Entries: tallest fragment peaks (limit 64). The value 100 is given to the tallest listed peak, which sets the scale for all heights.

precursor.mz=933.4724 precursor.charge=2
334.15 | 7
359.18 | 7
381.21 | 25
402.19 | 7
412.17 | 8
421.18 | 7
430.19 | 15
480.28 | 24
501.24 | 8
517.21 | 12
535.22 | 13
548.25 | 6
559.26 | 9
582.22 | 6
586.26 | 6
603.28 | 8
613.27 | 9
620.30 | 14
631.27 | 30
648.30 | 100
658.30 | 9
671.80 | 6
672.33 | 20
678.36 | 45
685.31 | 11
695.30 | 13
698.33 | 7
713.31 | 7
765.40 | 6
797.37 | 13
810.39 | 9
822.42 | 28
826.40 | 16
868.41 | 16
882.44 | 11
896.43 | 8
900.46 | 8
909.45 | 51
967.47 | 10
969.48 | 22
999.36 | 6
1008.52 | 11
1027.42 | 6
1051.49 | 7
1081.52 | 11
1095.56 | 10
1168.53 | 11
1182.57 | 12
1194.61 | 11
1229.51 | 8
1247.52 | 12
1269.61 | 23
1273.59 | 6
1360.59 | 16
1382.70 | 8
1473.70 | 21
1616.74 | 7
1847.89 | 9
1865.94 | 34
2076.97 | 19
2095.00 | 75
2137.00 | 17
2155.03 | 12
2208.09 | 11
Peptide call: MQVAELLNGITFSDEAK - 0.90
PTMs: none | Calculated mass: 1864.9241 Da | Error: +3.3 ppm | Matched intensity: 13% | Backbone bonds with an ion: 6 of 16 | Source protein: Methionyl-tRNA formyltransferase (fmt, A5FNN7) | Location: 297-313 | Observed mass: 1864.930 Da | Order not shown by the fragments: M1-V3, A4-E5, G9-I10, T11-K17
Fragment assignments:
ion	m/z
b3	359.18
b5	559.26
b6	672.33
y7	797.37
b8-NH3	882.44
y9	967.47
y10	1081.52
y11	1194.61
p	1865.94

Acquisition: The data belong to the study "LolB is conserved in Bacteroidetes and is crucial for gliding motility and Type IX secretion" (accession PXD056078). The sample originates from Flavobacterium johnsoniae. Protease: trypsin. For these measurements the instrument was timsTOF Pro.